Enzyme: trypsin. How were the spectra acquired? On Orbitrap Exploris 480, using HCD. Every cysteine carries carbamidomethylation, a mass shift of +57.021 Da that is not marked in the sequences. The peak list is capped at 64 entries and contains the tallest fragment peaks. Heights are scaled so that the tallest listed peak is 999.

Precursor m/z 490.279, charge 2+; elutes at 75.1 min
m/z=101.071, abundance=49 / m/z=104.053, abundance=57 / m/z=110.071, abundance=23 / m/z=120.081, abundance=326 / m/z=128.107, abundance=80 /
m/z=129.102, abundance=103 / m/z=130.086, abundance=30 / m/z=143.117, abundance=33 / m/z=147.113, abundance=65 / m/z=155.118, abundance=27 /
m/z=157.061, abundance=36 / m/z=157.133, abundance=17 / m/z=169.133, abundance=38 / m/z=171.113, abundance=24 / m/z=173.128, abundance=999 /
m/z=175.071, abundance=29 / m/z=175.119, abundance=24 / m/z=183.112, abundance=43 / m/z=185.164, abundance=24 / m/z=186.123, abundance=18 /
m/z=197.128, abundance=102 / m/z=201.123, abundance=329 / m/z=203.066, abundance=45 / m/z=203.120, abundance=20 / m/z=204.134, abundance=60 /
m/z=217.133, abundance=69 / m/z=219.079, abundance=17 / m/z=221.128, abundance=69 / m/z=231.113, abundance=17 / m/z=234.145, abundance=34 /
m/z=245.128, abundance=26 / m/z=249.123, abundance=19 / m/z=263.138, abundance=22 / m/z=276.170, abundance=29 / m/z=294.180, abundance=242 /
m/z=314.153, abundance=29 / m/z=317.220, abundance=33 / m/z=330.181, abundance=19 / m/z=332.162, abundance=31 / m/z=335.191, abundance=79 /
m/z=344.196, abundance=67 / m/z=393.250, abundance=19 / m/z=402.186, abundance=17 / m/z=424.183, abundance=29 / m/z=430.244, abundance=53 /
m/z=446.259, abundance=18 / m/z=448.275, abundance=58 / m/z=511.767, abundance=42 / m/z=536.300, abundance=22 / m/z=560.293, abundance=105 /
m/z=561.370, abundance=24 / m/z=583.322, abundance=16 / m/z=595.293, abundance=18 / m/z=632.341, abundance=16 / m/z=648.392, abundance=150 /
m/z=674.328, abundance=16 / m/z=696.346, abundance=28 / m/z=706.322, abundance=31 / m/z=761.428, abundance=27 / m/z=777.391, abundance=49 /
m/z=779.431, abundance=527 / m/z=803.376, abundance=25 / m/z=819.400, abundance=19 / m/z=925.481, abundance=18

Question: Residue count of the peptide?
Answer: Residues: 9.

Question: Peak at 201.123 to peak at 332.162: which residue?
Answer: Gap: 131.039 | Match: methionine (M) | Residue mass: 131.040

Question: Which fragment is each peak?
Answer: y1+ +K at 147.113, y2+ +S at 234.145, y3+ +T at 335.191, y4+ +L at 448.275, y6+ +SI at 648.392, y7+ +M at 779.431, b2+ +TV at 201.123, b3+ +M at 332.162, y1-H2O+ at 129.102, y1-NH3+ at 130.086, y7-H2O+ at 761.428, b2-H2O+ at 183.112, b3-H2O+ at 314.153, a2+ at 173.128, int MS at 219.079, Imm-M at 104.053

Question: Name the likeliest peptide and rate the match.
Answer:
1. TVMSILTSK: 0.99

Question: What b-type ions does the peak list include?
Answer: b2 and b3.